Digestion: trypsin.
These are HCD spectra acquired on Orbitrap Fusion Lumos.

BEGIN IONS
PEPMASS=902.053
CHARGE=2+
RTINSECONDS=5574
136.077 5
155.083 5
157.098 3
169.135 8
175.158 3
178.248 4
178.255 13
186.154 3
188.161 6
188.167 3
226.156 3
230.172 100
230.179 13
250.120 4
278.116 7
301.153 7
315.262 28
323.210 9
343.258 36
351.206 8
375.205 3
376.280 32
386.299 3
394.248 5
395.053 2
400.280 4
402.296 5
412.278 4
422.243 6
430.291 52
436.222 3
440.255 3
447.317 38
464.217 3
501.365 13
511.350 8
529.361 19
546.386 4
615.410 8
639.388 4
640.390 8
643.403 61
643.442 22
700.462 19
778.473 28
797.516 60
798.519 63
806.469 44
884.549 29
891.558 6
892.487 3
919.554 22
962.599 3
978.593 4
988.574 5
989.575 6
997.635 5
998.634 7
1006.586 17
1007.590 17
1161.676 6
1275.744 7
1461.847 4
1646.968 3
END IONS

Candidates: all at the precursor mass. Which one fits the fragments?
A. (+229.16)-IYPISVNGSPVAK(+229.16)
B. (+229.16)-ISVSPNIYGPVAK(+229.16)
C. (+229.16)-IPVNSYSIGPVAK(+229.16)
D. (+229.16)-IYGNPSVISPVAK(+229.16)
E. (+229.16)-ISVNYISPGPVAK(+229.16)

The answer is E.

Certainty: 99%
Fragment ions: 136.077 imm Y, 155.083 internal PG, 230.172 whole tag, 250.120 internal NY-CO, 278.116 internal NY, 301.153 internal SVN, 315.262 a1, 343.258 b1, 351.206 internal PGPV, 376.280 y1, 402.296 a2, 412.278 b2-H2O, 422.243 internal PGPVA, 430.291 b2, 447.317 y2, 464.217 internal SVNY, 501.365 a3, 511.350 b3-H2O, 529.361 b3, 546.386 y3, 615.410 a4, 643.403 b4, 643.442 y4, 700.462 y5, 778.473 a5, 797.516 y6, 806.469 b5, 884.549 y7, 891.558 a6, 919.554 b6, 978.593 a7, 988.574 b7-H2O, 989.575 b7-H2O+i, 997.635 y8, 1006.586 b7, 1007.590 b7+i